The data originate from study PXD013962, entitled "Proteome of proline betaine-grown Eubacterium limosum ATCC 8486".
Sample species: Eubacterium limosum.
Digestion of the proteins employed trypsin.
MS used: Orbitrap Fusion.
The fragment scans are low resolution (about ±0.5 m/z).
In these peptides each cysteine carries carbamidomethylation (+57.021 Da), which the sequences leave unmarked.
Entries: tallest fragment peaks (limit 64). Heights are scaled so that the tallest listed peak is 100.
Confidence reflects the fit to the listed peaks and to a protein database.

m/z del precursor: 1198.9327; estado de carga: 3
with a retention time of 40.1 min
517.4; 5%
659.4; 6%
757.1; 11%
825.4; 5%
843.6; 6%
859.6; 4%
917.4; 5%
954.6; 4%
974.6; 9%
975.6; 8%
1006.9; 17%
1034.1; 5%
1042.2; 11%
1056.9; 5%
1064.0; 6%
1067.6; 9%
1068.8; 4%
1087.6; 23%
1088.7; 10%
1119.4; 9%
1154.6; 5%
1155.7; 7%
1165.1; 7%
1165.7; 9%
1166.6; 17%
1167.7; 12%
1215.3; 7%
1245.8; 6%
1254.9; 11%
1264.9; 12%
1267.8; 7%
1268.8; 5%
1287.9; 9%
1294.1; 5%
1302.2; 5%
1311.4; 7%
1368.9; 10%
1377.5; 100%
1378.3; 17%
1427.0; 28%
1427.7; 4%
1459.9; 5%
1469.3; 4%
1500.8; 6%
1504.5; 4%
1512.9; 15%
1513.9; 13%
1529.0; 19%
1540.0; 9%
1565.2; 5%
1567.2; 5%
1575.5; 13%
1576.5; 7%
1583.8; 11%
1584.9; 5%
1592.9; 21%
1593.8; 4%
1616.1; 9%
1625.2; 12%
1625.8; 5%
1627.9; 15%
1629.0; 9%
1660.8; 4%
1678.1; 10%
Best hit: IAGEFADHIIVTSDNPASEDPQSIIDTVAAAVAEK - high, 99%
Modified residues: none; Molecular formula: C156H248N40O57; Theoretical neutral mass: 3593.7737 Da; Mass error: +0.7 ppm; Bonds covered: 17 of 34; Protein: UDP-N-acetylmuramoyl-L-alanyl-D-glutamate--L-lysine ligase (murE, A0AAC9QYF2)
Assigned peaks: 517.4: y5 | 659.4: y7 | 757.1: y15++ | 859.6: y9 | 954.6: b9 | 974.6: y10 | 1006.9: y20++ | 1042.2: b20++ | 1064.0: y21++ | 1067.6: b10 | 1068.8: b10 iso1 | 1087.6: y11 | 1088.7: y11 iso1 | 1154.6: b22++ | 1166.6: b11 | 1167.7: b11 iso1 | 1215.3: y24++ | 1254.9: b24++ | 1264.9: y25++ | 1267.8: b12 | 1268.8: b12 iso1 | 1287.9: y13 | 1302.2: b25-H2O++ | 1311.4: b25++ | 1368.9: b26++ or y27-H2O++ | 1377.5: y27++ | 1459.9: b28-H2O++ | 1512.9: y15 | 1513.9: y15 iso1 | 1540.0: b30++ | 1575.5: b31++ | 1583.8: b15 | 1584.9: b15 iso1 | 1625.2: b32++ | 1627.9: y16 | 1629.0: y16 iso1